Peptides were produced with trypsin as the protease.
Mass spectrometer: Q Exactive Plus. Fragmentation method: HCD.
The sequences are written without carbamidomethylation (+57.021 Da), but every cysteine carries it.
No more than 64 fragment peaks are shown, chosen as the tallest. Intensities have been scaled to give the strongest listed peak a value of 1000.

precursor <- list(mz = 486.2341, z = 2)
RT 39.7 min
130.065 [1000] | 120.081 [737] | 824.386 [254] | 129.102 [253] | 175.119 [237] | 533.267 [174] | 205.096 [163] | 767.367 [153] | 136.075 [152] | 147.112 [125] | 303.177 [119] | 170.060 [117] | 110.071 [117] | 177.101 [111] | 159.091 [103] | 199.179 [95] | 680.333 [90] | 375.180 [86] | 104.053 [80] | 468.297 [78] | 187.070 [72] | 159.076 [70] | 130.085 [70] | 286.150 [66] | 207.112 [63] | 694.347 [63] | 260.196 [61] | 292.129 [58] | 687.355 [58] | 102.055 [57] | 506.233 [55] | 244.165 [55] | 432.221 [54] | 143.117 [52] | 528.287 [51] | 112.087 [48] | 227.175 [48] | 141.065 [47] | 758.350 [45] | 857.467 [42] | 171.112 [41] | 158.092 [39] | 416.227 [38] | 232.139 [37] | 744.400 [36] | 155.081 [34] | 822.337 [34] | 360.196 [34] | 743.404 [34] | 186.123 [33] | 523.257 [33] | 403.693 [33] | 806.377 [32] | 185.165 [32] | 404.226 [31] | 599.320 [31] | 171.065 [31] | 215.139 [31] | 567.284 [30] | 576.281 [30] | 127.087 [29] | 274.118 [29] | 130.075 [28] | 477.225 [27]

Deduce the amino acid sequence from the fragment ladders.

Neutral mass 970.454 Da (precursor m/z 486.2341, 2+).

y ions: C-terminus first, starting mass water plus a proton (19.018):
y1 175.119: +156.101 = R
y2 303.177: +128.058 = Q
y3 432.221: +129.044 = E
y4 533.267: +101.046 = T
y5 680.333: +147.066 = F
y6 767.367: +87.034 = S
y7 824.386: +57.019 = G
MH+ exceeds the last y ion by 147.07, corresponding to F

Reading from the N-terminal end, the b series starts at a proton (1.007):
b2 205.096: +204.089 = a gap, perhaps F + G
b3 292.129: +87.033 = S

Peptide match FGSFTEQR; calc. mass 970.451 Da.

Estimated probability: 0.99
Annotated peaks: 102.06 -> Imm-E; 112.09 -> Imm-R-NH3; 120.08 -> Imm-F; 158.09 -> y(1)-NH3; 175.12 -> y(1); 177.10 -> a(2); 205.10 -> b(2); 274.12 -> b(3)-H2O; 286.15 -> y(2)-NH3; 292.13 -> b(3); 303.18 -> y(2); 375.18 -> y(6)-H2O++; 403.69 -> y(7)-H2O++; 432.22 -> y(3); 477.23 -> parent-H2O++; 533.27 -> y(4); 680.33 -> y(5); 767.37 -> y(6); 806.38 -> y(7)-H2O; 824.39 -> y(7)